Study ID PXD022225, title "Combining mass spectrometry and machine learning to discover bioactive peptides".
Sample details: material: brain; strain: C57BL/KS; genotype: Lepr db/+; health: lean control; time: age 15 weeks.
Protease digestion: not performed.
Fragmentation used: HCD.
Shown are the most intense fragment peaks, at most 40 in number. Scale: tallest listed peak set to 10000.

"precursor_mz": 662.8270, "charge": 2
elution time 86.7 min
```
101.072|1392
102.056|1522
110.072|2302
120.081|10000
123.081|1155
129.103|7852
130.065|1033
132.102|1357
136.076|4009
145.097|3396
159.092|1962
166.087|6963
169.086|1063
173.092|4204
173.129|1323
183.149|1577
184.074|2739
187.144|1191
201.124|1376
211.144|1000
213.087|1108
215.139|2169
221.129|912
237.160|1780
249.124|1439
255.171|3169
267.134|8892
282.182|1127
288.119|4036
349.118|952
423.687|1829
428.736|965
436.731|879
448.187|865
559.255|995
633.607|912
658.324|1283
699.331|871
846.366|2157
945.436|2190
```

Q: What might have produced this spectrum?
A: TADPLSNM[Oxidation]VLTF (confidence 99%)

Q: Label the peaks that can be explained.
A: y1 at 166.087; y2 at 267.134; b2 at 173.092; b3 at 288.119; b7 at 699.331; b8 at 846.366; b9 at 945.436; y2-H2O at 249.124; a2 at 145.097; LS-CO internal at 173.129; PL-CO internal at 183.149; LT-CO internal at 187.144; LS internal at 201.124; PL internal at 211.144; DP internal at 213.087; LT internal at 215.139; SNM[Oxidation] internal at 349.118; SNM[Oxidation]V internal at 448.187; PLSNM[Oxidation] internal at 559.255; PLSNM[Oxidation]V internal at 658.324; immonium F at 120.081

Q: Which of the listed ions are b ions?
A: b2, b3, b7, b8 and b9.